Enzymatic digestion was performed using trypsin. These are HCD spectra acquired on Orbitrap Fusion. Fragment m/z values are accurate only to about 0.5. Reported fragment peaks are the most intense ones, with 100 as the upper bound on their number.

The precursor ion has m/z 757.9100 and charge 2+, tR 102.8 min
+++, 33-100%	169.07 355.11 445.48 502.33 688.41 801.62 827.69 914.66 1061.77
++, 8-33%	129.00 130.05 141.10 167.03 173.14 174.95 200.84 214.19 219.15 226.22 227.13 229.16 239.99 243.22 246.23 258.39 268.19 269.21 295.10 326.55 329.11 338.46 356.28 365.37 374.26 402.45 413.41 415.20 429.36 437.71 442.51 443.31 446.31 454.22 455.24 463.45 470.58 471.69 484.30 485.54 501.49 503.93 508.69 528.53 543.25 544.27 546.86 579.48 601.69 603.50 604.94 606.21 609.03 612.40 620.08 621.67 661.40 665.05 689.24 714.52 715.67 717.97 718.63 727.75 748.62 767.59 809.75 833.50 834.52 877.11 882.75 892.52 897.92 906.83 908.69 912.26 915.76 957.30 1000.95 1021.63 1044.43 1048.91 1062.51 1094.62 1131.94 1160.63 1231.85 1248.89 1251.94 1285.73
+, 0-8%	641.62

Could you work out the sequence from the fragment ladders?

The precursor at m/z 757.9100, charge 2+, has a neutral mass of 1513.805 Da.

y series read C-terminus first; origin at water plus a proton (19.018):
y2 246.23: +227.21 = possibly A + R, or K/Q + V, or L/I + N
y3 374.26: +128.03 = K/Q
y4 445.48: +71.22 = A
y5 502.33: +56.85 = G
y6 688.41: +186.08 = W
y7 801.62: +113.21 = L/I
y8 914.66: +113.04 = L/I
y9 1061.77: +147.11 = F
y10 1160.63: +98.86 = V
y11 1231.85: +71.22 = A
The last y ion falls 282.96 short of MH+, which corresponds to possibly P + W

b ions: N-terminus first, starting mass one proton (1.007):
b? 355.11: +354.10 = a gap, not read here
b? 454.22: +99.11 = V
b? 714.52: +260.30 = possibly E + M, or F + L/I, or L/I + M(+15.99), or P + Y
b? 827.69: +113.17 = L/I

That gives <gap 282.96>AVFLLWGA(K/Q)<gap 227.21>; these steps do not settle the rest. Read L as L or I.

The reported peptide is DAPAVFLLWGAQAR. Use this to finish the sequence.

DAP accounts for the 282.96 gap (calc. 283.117).
AR accounts for the 227.21 gap (calc. 227.138).
Total: 1513.804 Da calculated, 1513.805 Da from the precursor.

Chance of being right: 0.99
Assignments:
m/z 502.33: y5
m/z 688.41: y6
m/z 1061.77: y9
m/z 801.62: y7
m/z 914.66: y8
m/z 445.48: y4
m/z 355.11: b4
m/z 169.07: b2-H2O
m/z 827.69: b8
m/z 1160.63: y10
m/z 484.30: y5-H2O
m/z 374.26: y3
m/z 665.05: y12 2+
m/z 454.22: b5
m/z 915.76: y8 isotope
m/z 1231.85: y11
m/z 246.23: y2
m/z 689.24: y6 isotope
m/z 714.52: b7
m/z 446.31: y4 isotope